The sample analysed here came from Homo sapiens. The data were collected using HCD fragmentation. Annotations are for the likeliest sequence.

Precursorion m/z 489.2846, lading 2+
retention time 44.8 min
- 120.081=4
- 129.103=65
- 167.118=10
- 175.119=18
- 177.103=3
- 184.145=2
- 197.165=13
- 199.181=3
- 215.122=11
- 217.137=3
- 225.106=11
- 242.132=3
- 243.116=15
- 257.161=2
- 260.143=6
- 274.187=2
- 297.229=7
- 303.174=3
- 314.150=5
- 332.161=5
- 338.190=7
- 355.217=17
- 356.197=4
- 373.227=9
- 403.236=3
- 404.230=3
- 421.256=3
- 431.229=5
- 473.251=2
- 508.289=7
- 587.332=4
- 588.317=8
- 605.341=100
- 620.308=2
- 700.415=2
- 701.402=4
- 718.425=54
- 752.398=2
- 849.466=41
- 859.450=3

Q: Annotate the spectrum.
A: 175.119 -> y1 | 274.187 -> y2 | 421.256 -> y3 | 508.289 -> y4 | 605.341 -> y5 | 303.174 -> y5^2 | 718.425 -> y6 | 849.466 -> y7 | 260.143 -> b2 | 373.227 -> b3 | 257.161 -> y2-NH3 | 404.230 -> y3-NH3 | 587.332 -> y5-H2O | 588.317 -> y5-NH3 | 700.415 -> y6-H2O | 701.402 -> y6-NH3 | 242.132 -> b2-H2O | 243.116 -> b2-NH3 | 355.217 -> b3-H2O | 356.197 -> b3-NH3 | 314.150 -> internal PSF-H2O | 332.161 -> internal PSF | 431.229 -> internal PSFV | 120.081 -> F immonium

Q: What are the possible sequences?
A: KMLPSFVR
How sure: 99%

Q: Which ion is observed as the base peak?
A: m/z 605.341 represents y5, namely the last 5 residues (PSFVR), charge 1+.